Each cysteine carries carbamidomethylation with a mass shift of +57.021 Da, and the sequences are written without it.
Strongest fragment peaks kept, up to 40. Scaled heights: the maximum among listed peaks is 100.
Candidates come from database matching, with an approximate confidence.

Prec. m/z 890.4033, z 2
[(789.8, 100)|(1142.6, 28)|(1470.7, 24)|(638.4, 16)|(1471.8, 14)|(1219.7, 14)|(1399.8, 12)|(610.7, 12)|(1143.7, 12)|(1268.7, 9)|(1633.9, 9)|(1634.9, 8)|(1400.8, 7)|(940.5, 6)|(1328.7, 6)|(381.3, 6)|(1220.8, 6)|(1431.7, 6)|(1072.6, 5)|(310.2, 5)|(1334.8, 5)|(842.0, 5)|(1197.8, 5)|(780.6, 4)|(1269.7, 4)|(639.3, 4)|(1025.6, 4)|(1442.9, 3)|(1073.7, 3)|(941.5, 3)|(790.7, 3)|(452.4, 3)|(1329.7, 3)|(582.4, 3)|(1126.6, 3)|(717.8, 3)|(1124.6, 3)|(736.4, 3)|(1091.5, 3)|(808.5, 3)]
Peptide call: SDGSVDFYRDWAAYK
Estimated probability: 0.99
Mods: none | Calculated mass: 1778.7900 Da | Precursor mass error: +1.1 ppm | Matched intensity: 84% | Residues the ladder does not order: S1-D2, G3-V5, Y8-D10
Explained peaks: y13^2 789.8; b10 1142.6; b13 1470.7; y5 638.4; b13 iso1 1471.8; y9 1219.7; b12 1399.8; y9^2 610.7; b10 iso1 1143.7; b14 1633.9; b14 iso1 1634.9; b12 iso1 1400.8; b11 1328.7; y3 381.3; y9 iso1 1220.8; y8 1072.6; y2 310.2; y10 1334.8; y13-H2O^2 780.6; y5 iso1 639.3; y8 iso1 1073.7; y4 452.4; b11 iso1 1329.7; b10-H2O 1124.6; y6-NH3 736.4

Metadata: Cleaved with trypsin. Spectra were recorded on LTQ Orbitrap using CID fragmentation. The fragment scans are low resolution (about ±0.5 m/z).